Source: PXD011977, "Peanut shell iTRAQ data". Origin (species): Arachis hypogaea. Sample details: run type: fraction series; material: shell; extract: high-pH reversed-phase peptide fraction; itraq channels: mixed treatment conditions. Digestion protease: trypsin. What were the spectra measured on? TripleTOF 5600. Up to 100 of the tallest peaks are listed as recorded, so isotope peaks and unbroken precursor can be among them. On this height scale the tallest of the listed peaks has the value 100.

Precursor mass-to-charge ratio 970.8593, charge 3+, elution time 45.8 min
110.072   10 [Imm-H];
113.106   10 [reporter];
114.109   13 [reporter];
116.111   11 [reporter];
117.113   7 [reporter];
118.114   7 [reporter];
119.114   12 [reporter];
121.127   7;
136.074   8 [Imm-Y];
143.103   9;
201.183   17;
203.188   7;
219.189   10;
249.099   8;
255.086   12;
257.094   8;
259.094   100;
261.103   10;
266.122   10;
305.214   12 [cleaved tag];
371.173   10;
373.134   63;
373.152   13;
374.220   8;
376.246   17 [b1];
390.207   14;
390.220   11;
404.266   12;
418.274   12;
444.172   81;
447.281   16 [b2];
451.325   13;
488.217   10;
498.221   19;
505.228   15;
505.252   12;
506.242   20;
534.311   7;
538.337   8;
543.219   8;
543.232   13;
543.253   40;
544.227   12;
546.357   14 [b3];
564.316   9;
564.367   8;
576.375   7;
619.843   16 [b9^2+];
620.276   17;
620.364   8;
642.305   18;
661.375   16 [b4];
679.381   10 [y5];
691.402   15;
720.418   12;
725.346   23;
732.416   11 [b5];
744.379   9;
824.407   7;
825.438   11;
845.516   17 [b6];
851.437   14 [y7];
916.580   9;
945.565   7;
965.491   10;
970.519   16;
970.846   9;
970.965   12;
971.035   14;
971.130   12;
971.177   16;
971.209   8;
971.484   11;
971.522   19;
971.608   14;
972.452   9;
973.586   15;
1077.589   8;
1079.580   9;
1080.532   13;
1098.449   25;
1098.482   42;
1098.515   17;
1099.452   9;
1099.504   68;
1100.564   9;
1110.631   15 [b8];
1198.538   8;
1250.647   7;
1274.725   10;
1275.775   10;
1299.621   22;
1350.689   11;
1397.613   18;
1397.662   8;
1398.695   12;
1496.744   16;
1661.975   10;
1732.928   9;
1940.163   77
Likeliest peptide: [+304.2054]-AAVN[+0.9840]ALQHQPIVNAVIDGDDIIYR
P(correct): 0.75
Alternative assignments: none in contention
Precursor neutral mass: 2909.556 Da